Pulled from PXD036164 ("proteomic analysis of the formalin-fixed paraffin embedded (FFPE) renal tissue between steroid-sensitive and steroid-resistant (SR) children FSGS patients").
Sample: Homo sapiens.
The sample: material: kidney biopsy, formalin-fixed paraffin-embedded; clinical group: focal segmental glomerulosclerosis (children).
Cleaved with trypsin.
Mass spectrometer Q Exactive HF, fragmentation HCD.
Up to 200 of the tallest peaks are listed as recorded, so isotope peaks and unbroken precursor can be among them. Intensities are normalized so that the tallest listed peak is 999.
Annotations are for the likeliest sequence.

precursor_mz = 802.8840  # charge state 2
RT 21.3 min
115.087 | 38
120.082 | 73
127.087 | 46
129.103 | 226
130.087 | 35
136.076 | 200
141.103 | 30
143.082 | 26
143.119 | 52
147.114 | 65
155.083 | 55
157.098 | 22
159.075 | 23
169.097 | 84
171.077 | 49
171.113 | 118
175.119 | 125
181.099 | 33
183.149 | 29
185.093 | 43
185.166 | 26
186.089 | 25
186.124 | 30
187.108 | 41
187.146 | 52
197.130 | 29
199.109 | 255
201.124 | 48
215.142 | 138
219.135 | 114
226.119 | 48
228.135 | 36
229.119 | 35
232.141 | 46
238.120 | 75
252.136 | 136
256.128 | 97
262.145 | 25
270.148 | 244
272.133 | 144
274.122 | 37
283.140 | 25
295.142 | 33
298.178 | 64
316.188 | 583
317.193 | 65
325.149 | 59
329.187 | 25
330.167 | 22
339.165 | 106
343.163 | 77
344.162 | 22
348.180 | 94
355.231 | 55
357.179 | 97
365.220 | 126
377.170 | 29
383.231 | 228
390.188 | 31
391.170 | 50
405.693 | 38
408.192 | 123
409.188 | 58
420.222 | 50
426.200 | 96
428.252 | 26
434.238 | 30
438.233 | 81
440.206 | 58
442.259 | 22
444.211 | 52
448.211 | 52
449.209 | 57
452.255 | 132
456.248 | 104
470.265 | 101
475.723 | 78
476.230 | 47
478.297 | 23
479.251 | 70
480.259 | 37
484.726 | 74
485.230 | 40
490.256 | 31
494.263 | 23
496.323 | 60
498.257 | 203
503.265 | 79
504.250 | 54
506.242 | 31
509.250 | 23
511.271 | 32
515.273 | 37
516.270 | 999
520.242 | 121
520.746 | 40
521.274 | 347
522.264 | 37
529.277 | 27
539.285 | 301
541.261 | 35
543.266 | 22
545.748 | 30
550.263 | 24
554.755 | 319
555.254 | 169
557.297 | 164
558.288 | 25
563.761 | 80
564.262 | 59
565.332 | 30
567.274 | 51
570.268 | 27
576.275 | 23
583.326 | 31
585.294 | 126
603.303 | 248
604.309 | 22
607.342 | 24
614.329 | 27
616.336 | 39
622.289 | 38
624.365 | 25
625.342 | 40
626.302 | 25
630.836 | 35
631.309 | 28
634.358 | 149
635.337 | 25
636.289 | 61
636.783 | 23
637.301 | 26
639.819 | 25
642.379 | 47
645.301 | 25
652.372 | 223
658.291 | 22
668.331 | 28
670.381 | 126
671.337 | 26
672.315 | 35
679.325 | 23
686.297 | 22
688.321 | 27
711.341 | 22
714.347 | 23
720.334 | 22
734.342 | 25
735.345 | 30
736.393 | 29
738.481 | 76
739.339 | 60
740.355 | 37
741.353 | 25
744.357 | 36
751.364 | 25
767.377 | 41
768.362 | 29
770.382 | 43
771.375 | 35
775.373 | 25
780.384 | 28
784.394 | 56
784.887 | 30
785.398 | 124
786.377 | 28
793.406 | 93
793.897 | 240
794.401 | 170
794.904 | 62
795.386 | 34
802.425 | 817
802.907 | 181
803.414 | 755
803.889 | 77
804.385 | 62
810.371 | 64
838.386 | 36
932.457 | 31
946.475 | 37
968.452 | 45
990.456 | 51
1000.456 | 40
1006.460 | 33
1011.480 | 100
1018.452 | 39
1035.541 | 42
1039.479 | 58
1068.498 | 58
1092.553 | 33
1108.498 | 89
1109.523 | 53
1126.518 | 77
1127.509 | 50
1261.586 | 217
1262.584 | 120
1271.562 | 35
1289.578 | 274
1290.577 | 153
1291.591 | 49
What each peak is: Y immonium at 136.076, y2-H2O at 201.124, y2 at 219.135, b2 at 272.133, y3-H2O at 298.178, y3 at 316.188, y3 isotope at 317.193, b7(2+) at 405.693, b3 at 409.188, b8-H2O(2+) at 440.206, b8(2+) at 449.209, b9-H2O(2+) at 475.723, y4 at 479.251, b9(2+) at 484.726, b9(2+) isotope at 485.230, b10(2+) at 520.242, b10(2+) isotope at 520.746, b11-H2O(2+) at 554.755, b11-H2O(2+) isotope at 555.254, b11(2+) at 563.761, b11(2+) isotope at 564.262, b12-H2O(2+) at 636.289, b12(2+) at 645.301, a6 at 711.341, b14-H2O(2+) at 735.345, b6 at 739.339, b14(2+) at 744.357, y8 at 795.386, b7 at 810.371, b9 at 968.452, a10 at 1011.480, b10 at 1039.479, b11-H2O at 1108.498, b11 at 1126.518, a12 at 1261.586, a12 isotope at 1262.584, b12-H2O at 1271.562, b12 at 1289.578, b12 isotope at 1290.577, b12 2nd isotope at 1291.591
Interpretation: RN(+0.98)HC(+57.02)GIASAASYPTV
ID confidence: good, 95%
Alternative assignments: none
Modifications: deamidation on N2 and carbamidomethylation on C4
Elemental formula: C67H105N21O23S
Theoretical neutral mass: 1603.7413 Da
Share of listed intensity explained: 24%
Bonds covered: 11 of 14
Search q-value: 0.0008
Neutral mass: 1603.753 Da